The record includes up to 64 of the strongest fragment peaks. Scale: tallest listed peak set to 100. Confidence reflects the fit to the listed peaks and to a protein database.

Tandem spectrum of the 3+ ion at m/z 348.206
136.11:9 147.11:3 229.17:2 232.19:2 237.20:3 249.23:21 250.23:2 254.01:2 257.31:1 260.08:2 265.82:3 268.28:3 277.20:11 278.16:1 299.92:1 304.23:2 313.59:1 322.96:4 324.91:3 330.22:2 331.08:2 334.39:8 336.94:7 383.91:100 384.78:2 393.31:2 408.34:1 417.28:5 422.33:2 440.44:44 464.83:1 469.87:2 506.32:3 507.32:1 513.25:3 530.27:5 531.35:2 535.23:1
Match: KAALEHVFK
Estimated confidence: 98%
Modifications: none; Explained intensity: 16%; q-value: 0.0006; Protein match: CCHC-type domain-containing protein (A0A8W8HLS0); Taxon: Magallana gigas; Order taken from the database: K1-A2, V7-F8
Annotated peaks: 277.20: y2-NH3, 136.11: b3^2, 530.27: y4, 513.25: b5, 147.11: y1, 265.82: y4^2, 393.31: y3, 330.22: y5^2, 422.33: y7^2, 531.35: y4 isotope

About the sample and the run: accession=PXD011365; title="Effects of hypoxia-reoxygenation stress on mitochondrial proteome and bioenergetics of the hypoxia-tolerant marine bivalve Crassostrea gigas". Organism(s): Magallana gigas. Conditions of this sample: material: gill mitochondria; extract: phosphoprotein-enriched mitochondrial proteins. Protease: trypsin. MS2 resolution: low (0.5 m/z tolerance).